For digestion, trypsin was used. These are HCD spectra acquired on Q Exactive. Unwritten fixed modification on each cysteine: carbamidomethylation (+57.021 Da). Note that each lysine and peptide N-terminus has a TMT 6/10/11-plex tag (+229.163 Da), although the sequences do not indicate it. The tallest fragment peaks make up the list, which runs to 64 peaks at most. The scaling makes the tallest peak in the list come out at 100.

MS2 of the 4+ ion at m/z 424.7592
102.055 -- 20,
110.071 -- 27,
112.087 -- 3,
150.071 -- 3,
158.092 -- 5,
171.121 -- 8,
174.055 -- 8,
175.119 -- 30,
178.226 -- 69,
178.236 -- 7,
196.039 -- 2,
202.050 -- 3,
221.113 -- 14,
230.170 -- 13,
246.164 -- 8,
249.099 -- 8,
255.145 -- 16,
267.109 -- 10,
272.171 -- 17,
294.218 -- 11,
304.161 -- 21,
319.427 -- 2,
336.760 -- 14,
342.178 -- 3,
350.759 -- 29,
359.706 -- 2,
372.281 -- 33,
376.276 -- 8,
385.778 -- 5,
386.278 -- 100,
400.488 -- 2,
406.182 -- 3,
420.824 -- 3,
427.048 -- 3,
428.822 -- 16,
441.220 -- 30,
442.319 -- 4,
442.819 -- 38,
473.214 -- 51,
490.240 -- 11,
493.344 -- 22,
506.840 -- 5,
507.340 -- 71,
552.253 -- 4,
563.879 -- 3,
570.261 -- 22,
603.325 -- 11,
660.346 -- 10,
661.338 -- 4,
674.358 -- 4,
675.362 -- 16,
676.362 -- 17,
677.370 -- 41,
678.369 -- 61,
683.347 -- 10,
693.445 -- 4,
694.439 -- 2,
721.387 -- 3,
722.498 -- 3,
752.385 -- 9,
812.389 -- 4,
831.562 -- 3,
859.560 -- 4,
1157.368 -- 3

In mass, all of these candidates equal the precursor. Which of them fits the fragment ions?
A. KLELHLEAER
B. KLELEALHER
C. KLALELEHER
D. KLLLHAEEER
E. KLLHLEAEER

Option C. In terms of matched b and y ions, the counts are 4 for A, 6 for B, 14 for C, 4 for D and 4 for E.

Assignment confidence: very strong
Fragment matches: immonium E 102.06, immonium H 110.07, immonium R-NH3 112.09, y1-NH3+ 158.09, y1+ 175.12, y3++ 221.11, whole tag 230.17, internal-EH-H2O 249.10, internal-EH 267.11, b1++ 294.22, y2+ 304.16, y5++ 342.18, b2++ 350.76, b3++ 386.28, y3+ 441.22, b4++ 442.82, y8-NH3++ 490.24, b5++ 507.34, y4-H2O+ 552.25, b6++ 563.88, y4+ 570.26, y5+ 683.35, y6+ 812.39